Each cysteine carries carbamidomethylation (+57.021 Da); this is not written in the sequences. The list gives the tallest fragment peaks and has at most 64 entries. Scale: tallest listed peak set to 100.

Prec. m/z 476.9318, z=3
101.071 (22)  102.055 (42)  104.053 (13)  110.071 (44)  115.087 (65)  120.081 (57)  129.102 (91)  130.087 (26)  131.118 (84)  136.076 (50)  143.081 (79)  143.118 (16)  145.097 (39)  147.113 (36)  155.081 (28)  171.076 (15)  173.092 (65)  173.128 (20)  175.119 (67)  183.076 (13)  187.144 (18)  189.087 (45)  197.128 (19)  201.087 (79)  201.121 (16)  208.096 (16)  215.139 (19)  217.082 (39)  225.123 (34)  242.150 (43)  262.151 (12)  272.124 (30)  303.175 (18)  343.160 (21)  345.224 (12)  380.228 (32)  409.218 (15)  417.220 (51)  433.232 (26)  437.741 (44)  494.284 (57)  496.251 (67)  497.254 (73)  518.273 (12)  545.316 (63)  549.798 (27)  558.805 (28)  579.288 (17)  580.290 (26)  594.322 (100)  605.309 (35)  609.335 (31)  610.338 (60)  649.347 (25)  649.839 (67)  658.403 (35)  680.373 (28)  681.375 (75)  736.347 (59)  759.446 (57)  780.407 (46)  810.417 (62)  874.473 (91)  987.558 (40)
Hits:
1) LQAEIDTLKNQR (confidence 99%)
Modifications: none; Formula: C60H105N19O21; Precursor mass error: +0.2 ppm; Share of listed intensity explained: 36%; Bonds covered: 10 of 11; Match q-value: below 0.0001; Neutral mass: 1427.774 Da; Residues whose order the peaks leave open: L1-Q2
Peak labels:
175.119	y1
303.175	y2
417.220	y3
545.316	y4
658.403	y5
759.446	y6
380.228	y6^2+
874.473	y7
437.741	y7^2+
987.558	y8
494.284	y8^2+
558.805	y9^2+
594.322	y10^2+
242.150	b2
549.798	y9-H2O^2+
649.347	y11-H2O^2+
649.839	y11-NH3^2+
225.123	b2-NH3
101.071	imm. Q
102.055	imm. E

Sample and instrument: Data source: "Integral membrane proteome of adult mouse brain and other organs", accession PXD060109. The origin of the sample is Mus musculus. The sample: genotype: wild type; material: lung; extract: integral membrane fraction (carbonate-extracted); time: adult. Enzyme used for proteolysis: trypsin.